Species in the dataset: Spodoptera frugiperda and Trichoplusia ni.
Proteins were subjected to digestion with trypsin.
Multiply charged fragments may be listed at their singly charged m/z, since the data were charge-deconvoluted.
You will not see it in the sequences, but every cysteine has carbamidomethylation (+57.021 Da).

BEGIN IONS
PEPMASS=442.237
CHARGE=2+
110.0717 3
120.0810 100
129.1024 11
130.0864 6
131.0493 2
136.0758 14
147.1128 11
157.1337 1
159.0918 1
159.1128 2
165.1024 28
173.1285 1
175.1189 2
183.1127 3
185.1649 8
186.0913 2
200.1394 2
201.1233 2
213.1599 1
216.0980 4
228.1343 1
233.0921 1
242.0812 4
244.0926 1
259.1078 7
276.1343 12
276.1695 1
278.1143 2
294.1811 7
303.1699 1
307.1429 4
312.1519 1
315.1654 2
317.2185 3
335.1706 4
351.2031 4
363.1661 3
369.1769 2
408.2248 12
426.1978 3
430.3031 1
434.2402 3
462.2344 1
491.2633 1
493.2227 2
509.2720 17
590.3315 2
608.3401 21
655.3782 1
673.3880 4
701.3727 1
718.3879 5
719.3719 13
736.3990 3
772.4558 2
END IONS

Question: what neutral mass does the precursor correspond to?
882.459 Da, from (m/z − 1.00728) × 2.

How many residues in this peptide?
Peptide length = 8 residues.

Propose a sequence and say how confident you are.
FQVTGGFK
Probability: 0.99
Lower-ranked matches: n/a

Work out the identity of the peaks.
120.0810 (immonium F) | 129.1024 (y1-H2O) | 130.0864 (y1-NH3) | 147.1128 (y1) | 173.1285 (VT-CO internal) | 183.1127 (VT-H2O internal) | 200.1394 (QV-CO internal) | 201.1233 (VT internal) | 216.0980 (TGG internal) | 228.1343 (QV internal) | 259.1078 (b2-NH3) | 276.1343 (b2) | 276.1695 (y2-H2O) | 294.1811 (y2) | 315.1654 (VTGG internal) | 351.2031 (y3) | 363.1661 (TGGF internal) | 408.2248 (y4) | 491.2633 (y5-H2O) | 509.2720 (y5) | 590.3315 (y6-H2O) | 608.3401 (y6) | 718.3879 (y7-H2O) | 719.3719 (y7-NH3) | 736.3990 (y7)

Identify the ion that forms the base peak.
m/z 120.0810 is labelled immonium F, which refers to the immonium ion of phenylalanine.

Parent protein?
SFRICE_013662 (SFRICE_013662, A0A2H1VFB1, Spodoptera frugiperda), residues 92 to 99; number of other genes with the same peptide: 1.

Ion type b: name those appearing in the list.
b2.

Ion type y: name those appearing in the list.
y1, y2, y3, y4, y5, y6 and y7.